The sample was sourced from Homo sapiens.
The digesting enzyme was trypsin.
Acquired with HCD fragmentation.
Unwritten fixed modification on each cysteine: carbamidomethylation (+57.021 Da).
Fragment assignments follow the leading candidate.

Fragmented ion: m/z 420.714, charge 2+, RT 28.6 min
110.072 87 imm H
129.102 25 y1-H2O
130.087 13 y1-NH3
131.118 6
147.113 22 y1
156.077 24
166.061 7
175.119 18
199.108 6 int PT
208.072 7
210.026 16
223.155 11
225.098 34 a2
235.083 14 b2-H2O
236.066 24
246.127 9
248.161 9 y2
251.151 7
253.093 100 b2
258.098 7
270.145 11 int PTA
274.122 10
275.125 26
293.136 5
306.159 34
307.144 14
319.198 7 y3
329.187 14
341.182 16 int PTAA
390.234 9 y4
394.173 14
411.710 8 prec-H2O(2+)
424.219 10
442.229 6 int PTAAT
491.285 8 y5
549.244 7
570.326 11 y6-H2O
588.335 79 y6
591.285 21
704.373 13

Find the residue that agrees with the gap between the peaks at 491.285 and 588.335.
They sit 97.050 apart, and that matches proline (P) (residue mass 97.053).

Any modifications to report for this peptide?
No, none to report.

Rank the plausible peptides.
DHPTAATK (0.99)

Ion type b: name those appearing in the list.
b2.

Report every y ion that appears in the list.
y1, y2, y3, y4, y5 and y6.

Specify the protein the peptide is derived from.
Pyruvate carboxylase, mitochondrial (PC, P11498), residues 435 to 442.